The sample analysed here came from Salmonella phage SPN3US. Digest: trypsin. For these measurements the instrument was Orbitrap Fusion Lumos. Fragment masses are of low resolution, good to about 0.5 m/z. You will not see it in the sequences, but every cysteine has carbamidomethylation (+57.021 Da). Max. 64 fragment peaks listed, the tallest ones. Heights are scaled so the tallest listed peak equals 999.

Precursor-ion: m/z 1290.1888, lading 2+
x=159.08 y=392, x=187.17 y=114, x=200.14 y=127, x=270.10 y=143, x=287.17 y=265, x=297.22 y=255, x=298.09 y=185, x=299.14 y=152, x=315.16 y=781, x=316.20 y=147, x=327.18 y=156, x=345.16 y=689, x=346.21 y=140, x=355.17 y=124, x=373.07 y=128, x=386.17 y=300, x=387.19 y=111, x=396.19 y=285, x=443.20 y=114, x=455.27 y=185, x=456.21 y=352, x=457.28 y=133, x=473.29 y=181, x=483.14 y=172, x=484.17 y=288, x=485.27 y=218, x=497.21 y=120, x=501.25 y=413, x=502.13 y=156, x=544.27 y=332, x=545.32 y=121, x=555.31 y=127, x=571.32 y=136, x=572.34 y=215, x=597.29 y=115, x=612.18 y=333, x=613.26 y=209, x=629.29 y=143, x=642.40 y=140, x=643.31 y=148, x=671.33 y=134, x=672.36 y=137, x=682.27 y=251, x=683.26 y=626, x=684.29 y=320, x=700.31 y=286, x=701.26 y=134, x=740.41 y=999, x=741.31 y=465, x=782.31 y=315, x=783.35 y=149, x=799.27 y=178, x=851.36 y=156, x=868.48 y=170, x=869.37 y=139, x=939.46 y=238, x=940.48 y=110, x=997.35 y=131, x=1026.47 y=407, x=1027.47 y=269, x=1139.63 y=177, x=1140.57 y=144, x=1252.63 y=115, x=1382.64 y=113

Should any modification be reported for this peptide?
No, none to report.

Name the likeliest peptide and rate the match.
QWWQAVSGALAELLSAQPVAQPTK (near certain)

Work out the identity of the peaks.
740.41 [y7], 315.16 [b2], 345.16 [y3], 683.26 [b5-NH3], 741.31 [y7 iso1], 501.25 [b3], 1026.47 [y10], 159.08 [W immonium], 456.21 [y4-NH3], 612.18 [b4-NH3], 544.27 [y5], 684.29 [b5-NH3 iso1], 782.31 [b6-NH3], 484.17 [b3-NH3], 700.31 [b5], 1027.47 [y10 iso1], 287.17 [a2], 682.27 [b5-H2O], 939.46 [y9], 455.27 [y4-H2O], 473.29 [y4], 799.27 [b6], 1139.63 [y11], 483.14 [b3-H2O], 868.48 [y8], 327.18 [y3-H2O], 502.13 [b3 iso1], 783.35 [b6-NH3 iso1], 643.31 [y6], 1140.57 [y11 iso1], 629.29 [b4], 672.36 [a5], 701.26 [b5 iso1], 457.28 [y4-NH3 iso1], 997.35 [b9-NH3], 545.32 [y5 iso1], 1252.63 [y12], 940.48 [y9 iso1]

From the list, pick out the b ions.
b2, b3, b4, b5 and b6.

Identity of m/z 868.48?
That's y8 at m/z 868.48, in other words the last 8 residues (QPVAQPTK), charge 1+.